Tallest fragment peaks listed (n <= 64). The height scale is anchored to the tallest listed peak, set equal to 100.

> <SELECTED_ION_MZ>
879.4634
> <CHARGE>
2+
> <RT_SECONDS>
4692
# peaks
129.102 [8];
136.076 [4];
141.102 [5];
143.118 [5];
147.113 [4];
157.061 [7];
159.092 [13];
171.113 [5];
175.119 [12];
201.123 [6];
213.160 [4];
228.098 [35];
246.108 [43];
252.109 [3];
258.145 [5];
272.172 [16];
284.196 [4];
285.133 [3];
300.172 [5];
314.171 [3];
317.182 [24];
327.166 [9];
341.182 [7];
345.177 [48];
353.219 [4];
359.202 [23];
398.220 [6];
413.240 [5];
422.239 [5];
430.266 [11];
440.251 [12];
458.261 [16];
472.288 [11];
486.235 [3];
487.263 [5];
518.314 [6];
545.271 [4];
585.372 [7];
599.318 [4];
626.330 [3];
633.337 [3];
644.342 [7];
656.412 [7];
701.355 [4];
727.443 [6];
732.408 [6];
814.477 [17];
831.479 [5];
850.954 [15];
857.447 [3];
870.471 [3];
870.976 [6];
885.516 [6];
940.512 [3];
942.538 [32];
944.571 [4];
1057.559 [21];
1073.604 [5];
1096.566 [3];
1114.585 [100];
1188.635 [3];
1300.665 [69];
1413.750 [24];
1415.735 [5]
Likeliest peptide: SSAVLWGDGASAAILSPR
Match probability: 99%
Lower-ranked matches: none
Modifications: none | Theoretical neutral mass: 1756.9108 Da | Matched intensity: 82% | Bond coverage: 15 of 17 | Protein: 3-oxoacyl-(Acyl-carrier-protein) synthase (MXAN_0853, Q1DE09) | Location: 169-186 | Precursor neutral mass: 1756.912 Da
Fragment ions:
143.118 → internal-AV-CO
157.061 → b2-H2O+
159.092 → immonium W
171.113 → internal-AV
175.119 → y1+
201.123 → internal-LS
213.160 → internal-VL
228.098 → b3-H2O+
246.108 → b3+
258.145 → internal-SAV
272.172 → y2+
284.196 → internal-AVL
300.172 → internal-LW
317.182 → a4+
327.166 → b4-H2O+
345.177 → b4+
359.202 → y3+
430.266 → a5+
440.251 → b5-H2O+
458.261 → b5+
472.288 → y4+
585.372 → y5+
626.330 → b6-H2O+
644.342 → b6+
656.412 → y6+
701.355 → b7+
727.443 → y7+
814.477 → y8+
885.516 → y9+
942.538 → y10+
1057.559 → y11+
1096.566 → y12-H2O+
1114.585 → y12+
1300.665 → y13+
1413.750 → y14+

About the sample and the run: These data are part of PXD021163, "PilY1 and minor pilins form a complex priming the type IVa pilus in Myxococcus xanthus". Sample origin: Myxococcus xanthus DK 1622. Recorded for this sample: strain: DK1622 derivative. Enzyme: trypsin. Recorded on Q Exactive.